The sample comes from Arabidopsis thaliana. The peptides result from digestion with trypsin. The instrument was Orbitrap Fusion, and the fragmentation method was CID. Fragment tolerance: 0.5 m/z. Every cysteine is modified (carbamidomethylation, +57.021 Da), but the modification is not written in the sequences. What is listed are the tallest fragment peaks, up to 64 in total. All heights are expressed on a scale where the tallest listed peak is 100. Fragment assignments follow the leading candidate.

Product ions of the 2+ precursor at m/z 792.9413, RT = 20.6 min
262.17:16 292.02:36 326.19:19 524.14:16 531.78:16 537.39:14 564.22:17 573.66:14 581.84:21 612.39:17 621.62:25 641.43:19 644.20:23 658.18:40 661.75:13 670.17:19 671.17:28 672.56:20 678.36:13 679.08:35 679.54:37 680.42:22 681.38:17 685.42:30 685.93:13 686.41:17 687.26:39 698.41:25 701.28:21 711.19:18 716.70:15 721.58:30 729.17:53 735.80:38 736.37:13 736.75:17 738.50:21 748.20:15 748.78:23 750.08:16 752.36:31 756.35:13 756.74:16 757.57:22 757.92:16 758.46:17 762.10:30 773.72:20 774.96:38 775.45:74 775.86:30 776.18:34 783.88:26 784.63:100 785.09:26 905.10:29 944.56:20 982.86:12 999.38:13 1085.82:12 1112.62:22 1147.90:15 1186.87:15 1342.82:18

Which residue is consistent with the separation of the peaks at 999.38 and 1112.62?
The observed gap, 113.24, agrees with the residue mass of leucine or isoleucine (L/I), 113.08.

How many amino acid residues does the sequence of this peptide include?
13 amino acid residues.

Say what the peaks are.
mz,ion
641.43,y5
756.35,y6 +D
999.38,y8 +NE
1112.62,y9 +I
685.42,y11++ +EQ
944.56,b8
738.50,y6-H2O
783.88,precursor-H2O++

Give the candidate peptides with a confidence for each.
SKEQINEDIKRPK
Confidence: strong

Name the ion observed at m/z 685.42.
Identity of m/z 685.42: y11++ - the last 11 residues (EQINEDIKRPK), charge 2+.

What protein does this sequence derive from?
ATP-dependent Clp protease proteolytic subunit-related protein 1, chloroplastic (CLPR1, Q9XJ35), residues 323 to 335 (shared; other genes: 1).